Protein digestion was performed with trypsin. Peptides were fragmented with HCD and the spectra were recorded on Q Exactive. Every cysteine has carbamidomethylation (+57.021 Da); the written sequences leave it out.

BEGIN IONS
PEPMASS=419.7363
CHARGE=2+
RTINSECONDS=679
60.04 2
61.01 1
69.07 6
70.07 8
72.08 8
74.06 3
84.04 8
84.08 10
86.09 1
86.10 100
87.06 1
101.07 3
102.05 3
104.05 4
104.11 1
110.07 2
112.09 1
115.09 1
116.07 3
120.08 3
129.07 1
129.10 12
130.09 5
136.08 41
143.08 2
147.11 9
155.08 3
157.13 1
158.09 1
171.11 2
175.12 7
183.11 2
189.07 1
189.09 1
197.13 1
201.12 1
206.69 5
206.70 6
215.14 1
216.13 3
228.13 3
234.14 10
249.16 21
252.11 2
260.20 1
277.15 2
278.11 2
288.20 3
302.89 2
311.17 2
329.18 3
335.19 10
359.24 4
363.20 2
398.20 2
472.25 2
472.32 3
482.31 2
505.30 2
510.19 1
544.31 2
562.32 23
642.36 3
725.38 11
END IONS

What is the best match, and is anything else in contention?
IYGGLTSK (confident, 99%)

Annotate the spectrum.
[(60.04, "Imm-S"), (74.06, "Imm-T"), (84.08, "Imm-K-NH3"), (86.10, "Imm-L/I"), (129.10, "y1-H2O"), (130.09, "y1-NH3"), (136.08, "Imm-Y"), (147.11, "y1"), (171.11, "int(GL)"), (189.09, "int(TS)"), (197.13, "int(LT-H2O)"), (215.14, "int(LT)"), (216.13, "y2-H2O"), (228.13, "int(GGL)"), (234.14, "y2"), (249.16, "a2"), (277.15, "b2"), (278.11, "int(YGG)"), (329.18, "int(GGLT)"), (335.19, "y3"), (363.20, "y7(2+)"), (505.30, "y5"), (544.31, "y6-H2O"), (562.32, "y6"), (725.38, "y7")]

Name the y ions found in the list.
y1, y2, y3, y5, y6 and y7.

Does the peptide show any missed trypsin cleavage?
Zero missed sites.